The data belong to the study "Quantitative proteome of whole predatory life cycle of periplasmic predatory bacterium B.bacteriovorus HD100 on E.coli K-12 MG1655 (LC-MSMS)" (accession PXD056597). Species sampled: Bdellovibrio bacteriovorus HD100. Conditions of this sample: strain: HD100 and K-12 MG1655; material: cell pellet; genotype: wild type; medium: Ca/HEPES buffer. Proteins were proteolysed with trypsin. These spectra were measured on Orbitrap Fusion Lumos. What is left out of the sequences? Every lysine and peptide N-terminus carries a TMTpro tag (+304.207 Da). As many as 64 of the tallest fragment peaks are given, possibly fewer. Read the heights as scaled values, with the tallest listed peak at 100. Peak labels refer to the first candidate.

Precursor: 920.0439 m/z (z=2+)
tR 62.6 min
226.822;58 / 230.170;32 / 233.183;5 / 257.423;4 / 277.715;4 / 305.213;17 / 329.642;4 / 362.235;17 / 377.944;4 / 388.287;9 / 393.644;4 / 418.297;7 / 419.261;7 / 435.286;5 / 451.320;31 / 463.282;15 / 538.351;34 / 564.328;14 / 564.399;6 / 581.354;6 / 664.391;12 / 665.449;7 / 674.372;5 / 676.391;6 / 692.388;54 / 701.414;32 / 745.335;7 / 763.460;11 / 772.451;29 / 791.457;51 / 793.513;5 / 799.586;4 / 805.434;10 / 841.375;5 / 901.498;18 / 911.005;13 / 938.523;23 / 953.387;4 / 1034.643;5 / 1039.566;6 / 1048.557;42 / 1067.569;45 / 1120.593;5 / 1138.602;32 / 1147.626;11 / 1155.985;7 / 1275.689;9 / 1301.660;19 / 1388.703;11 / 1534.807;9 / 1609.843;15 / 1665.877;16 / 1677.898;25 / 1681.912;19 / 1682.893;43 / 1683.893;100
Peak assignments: 451.320 is y1 +K, 564.399 is y2 +L, 665.449 is y3 +T, 793.513 is y5 +GA, 1034.643 is y7 +IQ, 418.297 is b1 +L, 676.391 is b4 +SGN, 805.434 is b5 +E, 1275.689 is b10, 901.498 is b6-NH3, 305.213 is tag ion
Hits:
1. LSGNEIQGATLK (good, 90%)
PTMs: only the fixed ones
Theoretical neutral mass: 1838.0759 Da
Precursor error: -1.4 ppm
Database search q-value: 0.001
Species: Bdellovibrio bacteriovorus
Neutral mass: 1838.073 Da
Further peaks fit a co-eluting peptide: GTTQVFEAYSK (2+, m/z 920.01): 463.282 is b2, 538.351 is y2, 564.328 is b3, 692.388 is b4, 701.414 is y3, 772.451 is y4, 791.457 is b5, 938.523 is b6, 1048.557 is y6, 1067.569 is b7, 1138.602 is b8, 1147.626 is y7, 1301.660 is b9, 1388.703 is b10